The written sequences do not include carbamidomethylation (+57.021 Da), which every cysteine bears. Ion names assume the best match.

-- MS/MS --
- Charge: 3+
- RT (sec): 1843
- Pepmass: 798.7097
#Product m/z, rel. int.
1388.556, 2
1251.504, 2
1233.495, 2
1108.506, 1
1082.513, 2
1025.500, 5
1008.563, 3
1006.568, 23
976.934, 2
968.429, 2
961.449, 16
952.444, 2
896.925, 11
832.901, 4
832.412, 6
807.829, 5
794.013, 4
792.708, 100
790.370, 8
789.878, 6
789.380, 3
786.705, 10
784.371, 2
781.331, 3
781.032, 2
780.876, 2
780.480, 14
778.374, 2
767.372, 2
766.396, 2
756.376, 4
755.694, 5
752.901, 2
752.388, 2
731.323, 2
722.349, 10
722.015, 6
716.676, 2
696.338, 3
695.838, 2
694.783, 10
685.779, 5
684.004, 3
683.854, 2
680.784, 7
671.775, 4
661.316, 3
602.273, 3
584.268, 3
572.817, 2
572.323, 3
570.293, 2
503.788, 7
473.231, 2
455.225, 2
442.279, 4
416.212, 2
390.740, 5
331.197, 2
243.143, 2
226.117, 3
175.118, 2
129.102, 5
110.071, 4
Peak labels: 175.118 y1 +R; 442.279 y4 +PGL; 780.480 y7 +PQL; 390.740 y7(2+); 1006.568 y9 +PE; 503.788 y9(2+); 572.323 y10(2+) +H; 695.838 y12(2+) +CS; 752.388 y13(2+) +I; 832.412 y14(2+) +C; 896.925 y15(2+) +E; 961.449 y16(2+) +E; 1025.500 y17(2+) +K; 684.004 y17(3+); 1082.513 y18(2+) +N; 722.015 y18(3+); 755.694 y19(3+) +T; 473.231 b4; 602.273 b5 +E; 731.323 b6 +E; 1251.504 b10; 1388.556 b11 +H; 694.783 b11(2+); 807.829 b13(2+) +PE; 976.934 b16(2+) +PQL; 952.444 y16-H2O(2+); 455.225 b4-H2O; 584.268 b5-H2O; 1233.495 b10-H2O; 685.779 b11-H2O(2+); 968.429 b16-NH3(2+); 792.708 prec-H2O(3+); 226.117 internal PQ; 243.143 internal NK; 110.071 immonium H; 696.338 y12(2+) M+1; 722.349 y18(3+) M+1
Sequences that fit:
* ETNKEECICSHPEPQLPGLR	confident, 99%
Elemental formula: C99H160N30O35S2
Intensity explained: 76%
Measured neutral mass: 2393.107 Da
Order not fixed by the main ion series: C9-S10, P12-E13, P14-L16, P17-L19

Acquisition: Recorded for this sample: run type: standard. Precursors were fragmented using HCD. The sample consists of synthetic peptides.